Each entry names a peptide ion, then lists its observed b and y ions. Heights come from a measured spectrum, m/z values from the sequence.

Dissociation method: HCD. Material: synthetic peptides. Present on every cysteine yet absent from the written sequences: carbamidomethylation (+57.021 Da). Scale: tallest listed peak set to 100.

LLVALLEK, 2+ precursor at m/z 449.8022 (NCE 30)
147.113; 8 y1 | 227.175; 51 b2 | 276.155; 8 y2 | 326.244; 4 b3 | 336.718; 4 y6++
389.239; 10 y3 | 393.260; 2 y7++ | 397.281; 3 b4 | 502.324; 9 y4 | 573.361; 32 y5
672.429; 100 y6 | 785.513; 22 y7

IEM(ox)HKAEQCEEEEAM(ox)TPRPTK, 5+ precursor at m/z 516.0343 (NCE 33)
147.113; 30 y1 | 243.134; 27 b2 | 328.492; 8 b8+++ | 345.213; 20 y3 | 350.211; 12 y6++
423.729; 22 y7++ | 459.247; 71 y8++ | 492.234; 50 b8++ | 523.769; 52 y9++ | 572.250; 53 b9++
588.290; 48 y10++ | 598.367; 100 y5 | 636.771; 23 b10++ | 652.811; 30 y11++ | 699.415; 38 y6
701.292; 23 b11++ | 726.360; 45 b6 | 846.450; 18 y7 | 917.487; 15 y8

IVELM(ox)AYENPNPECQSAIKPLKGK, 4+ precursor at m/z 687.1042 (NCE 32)
147.113; 4 y1 | 204.134; 8 y2 | 213.160; 17 b2 | 332.229; 4 y3 | 342.202; 11 b3
455.286; 5 b4 | 485.938; 9 y13+++ | 523.952; 2 y14+++ | 535.340; 2 y10++ | 542.366; 21 y5
556.303; 12 y15+++ | 602.322; 8 b5 | 615.355; 10 y11++ | 670.461; 9 y6 | 673.359; 10 b6
679.877; 5 y12++ | 728.403; 100 y13++ | 783.545; 4 y7 | 785.424; 8 y14++ | 833.951; 19 y15++
836.422; 6 b7 | 854.582; 3 y8 | 890.972; 4 y16++ | 941.614; 4 y9 | 955.494; 2 y17++
965.465; 5 b8 | 1072.544; 2 y19++ | 1079.508; 5 b9 | 1229.703; 2 y11 | 1455.799; 2 y13

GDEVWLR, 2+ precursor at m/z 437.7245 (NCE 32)
173.056; 38 b2 | 175.119; 35 y1 | 287.179; 1 y4++ | 288.203; 23 y2 | 302.098; 23 b3
401.167; 1 b4 | 474.282; 100 y3 | 573.351; 49 y4 | 587.246; 1 b5 | 702.393; 31 y5

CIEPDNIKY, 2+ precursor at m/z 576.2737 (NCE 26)
182.081; 19 y1 | 274.122; 62 b2 | 310.176; 24 y2 | 403.165; 40 b3 | 423.260; 3 y3
439.716; 1 y7++ | 485.737; 2 b8++ | 537.303; 6 y4 | 652.330; 4 y5 | 729.287; 7 b6
749.383; 100 y6 | 842.371; 20 b7 | 878.425; 87 y7 | 970.466; 4 b8 | 991.509; 6 y8